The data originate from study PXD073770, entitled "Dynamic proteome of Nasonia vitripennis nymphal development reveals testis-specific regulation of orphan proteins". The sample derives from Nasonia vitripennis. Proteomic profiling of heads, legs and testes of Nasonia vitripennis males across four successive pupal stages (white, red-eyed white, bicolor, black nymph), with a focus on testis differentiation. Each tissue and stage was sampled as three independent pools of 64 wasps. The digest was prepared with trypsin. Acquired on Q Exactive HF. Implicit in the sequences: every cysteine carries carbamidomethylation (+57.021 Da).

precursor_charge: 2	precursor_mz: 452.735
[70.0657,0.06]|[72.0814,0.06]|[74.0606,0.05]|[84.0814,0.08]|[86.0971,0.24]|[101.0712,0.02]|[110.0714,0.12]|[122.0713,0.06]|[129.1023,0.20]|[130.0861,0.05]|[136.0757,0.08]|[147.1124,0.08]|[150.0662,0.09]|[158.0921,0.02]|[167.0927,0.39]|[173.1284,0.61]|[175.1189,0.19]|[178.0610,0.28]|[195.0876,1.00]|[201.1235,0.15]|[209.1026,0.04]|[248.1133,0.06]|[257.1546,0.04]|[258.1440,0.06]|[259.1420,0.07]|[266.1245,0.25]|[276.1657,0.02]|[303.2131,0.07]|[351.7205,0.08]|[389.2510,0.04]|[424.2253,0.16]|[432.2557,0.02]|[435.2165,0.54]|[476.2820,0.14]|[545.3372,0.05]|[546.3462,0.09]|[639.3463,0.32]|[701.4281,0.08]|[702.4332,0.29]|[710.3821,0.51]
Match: GHAYSITR, very strong
Mods: none
Theoretical neutral mass: 903.4563 Da
Explained intensity: 55%
Backbone bonds with an ion: 7 of 7
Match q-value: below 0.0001
Order not fixed by the main ion series: none
Labelled peaks: 74.0606 immonium T; 86.0971 immonium L/I; 110.0714 immonium H; 136.0757 immonium Y; 158.0921 y1-NH3; 167.0927 a2; 175.1189 y1; 195.0876 b2; 209.1026 HA internal; 248.1133 b3-H2O; 259.1420 y2-NH3; 266.1245 b3; 276.1657 y2; 389.2510 y3; 424.2253 y7^2; 476.2820 y4; 639.3463 y5; 710.3821 y6
Looks chimeric with: TVGVIEKR [z=2] - 201.1235 b2; 258.1440 b3; 303.2131 y2; 432.2557 y3; 545.3372 y4; 701.4281 y6